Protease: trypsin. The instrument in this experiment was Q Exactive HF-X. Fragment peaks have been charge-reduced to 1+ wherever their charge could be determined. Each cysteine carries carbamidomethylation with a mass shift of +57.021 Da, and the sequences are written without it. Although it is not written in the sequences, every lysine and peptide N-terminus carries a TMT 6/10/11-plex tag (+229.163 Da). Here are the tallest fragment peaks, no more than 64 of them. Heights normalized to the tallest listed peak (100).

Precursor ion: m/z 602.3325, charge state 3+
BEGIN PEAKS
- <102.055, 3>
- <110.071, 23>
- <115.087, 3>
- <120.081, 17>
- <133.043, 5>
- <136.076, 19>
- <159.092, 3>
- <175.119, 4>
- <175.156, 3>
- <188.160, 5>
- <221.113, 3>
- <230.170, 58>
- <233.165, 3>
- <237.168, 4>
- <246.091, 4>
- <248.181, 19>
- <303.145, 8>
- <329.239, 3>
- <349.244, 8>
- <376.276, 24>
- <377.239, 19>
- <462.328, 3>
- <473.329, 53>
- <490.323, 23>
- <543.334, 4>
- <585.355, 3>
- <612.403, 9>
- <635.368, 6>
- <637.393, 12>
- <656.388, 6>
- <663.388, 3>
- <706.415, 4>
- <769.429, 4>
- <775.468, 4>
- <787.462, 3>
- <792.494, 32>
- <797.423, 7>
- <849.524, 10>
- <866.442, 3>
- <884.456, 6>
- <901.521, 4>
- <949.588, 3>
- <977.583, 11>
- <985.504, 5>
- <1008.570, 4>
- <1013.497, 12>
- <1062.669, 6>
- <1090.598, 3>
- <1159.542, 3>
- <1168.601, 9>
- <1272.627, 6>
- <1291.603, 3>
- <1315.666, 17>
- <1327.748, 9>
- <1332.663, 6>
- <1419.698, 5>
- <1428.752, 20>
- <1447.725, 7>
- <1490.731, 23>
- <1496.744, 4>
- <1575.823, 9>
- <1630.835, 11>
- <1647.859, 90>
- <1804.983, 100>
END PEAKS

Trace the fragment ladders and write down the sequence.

Precursor record: m/z 602.3325 | charge 3+ | neutral mass 1803.976 Da.

Start at 19.018 (water plus a proton) and follow the y series from the C-terminus:
y1 376.276: +357.258 = K(+229.16)
y2 473.329: +97.053 = P
y4 792.494: +319.165 = a gap, perhaps R + Y
y6 1008.570: +216.076 = a gap, perhaps D + T, or E + S
y7 1168.601: +160.031 = C(+57.02)
y8 1315.666: +147.065 = F
y9 1428.752: +113.086 = L/I
Difference between MH+ and the last y ion: 376.23 = F with the terminal +229.16

The b series goes from the N-terminus, and its starting value is a proton (1.007):
b1 377.239: +376.232 = F with the terminal +229.16
b2 490.323: +113.084 = L/I
b3 637.393: +147.070 = F
b4 797.423: +160.030 = C(+57.02)
b5 884.456: +87.033 = S
b6 1013.497: +129.041 = E
b8 1332.663: +319.166 = a gap, perhaps R + Y
Subtract the last b ion from the whole peptide (MH+, less water): 454.31 = a gap, perhaps K(+229.16) + P

Combined: FLFCSE[gap 319.166]PK. These steps give only the mass of each gap. L is written for L/I.

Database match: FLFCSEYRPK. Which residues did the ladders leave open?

YR accounts for the 319.166 gap (calc. 319.164).
Calculated mass 1803.975 Da; observed 1803.976 Da.

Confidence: very strong
Identified fragments: 102.055: imm(E), 120.081: imm(F), 133.043: imm(C(cam)), 136.076: imm(Y), 230.170: tag ion, 237.168: y2++, 349.244: a1, 376.276: y1, 377.239: b1, 462.328: a2, 473.329: y2, 490.323: b2, 612.403: y3-NH3, 637.393: b3, 769.429: a4, 775.468: y4-NH3, 792.494: y4, 797.423: b4, 866.442: b5-H2O, 884.456: b5, 985.504: a6, 1008.570: y6, 1013.497: b6, 1168.601: y7, 1315.666: y8, 1332.663: b8, 1428.752: y9, 1804.983: p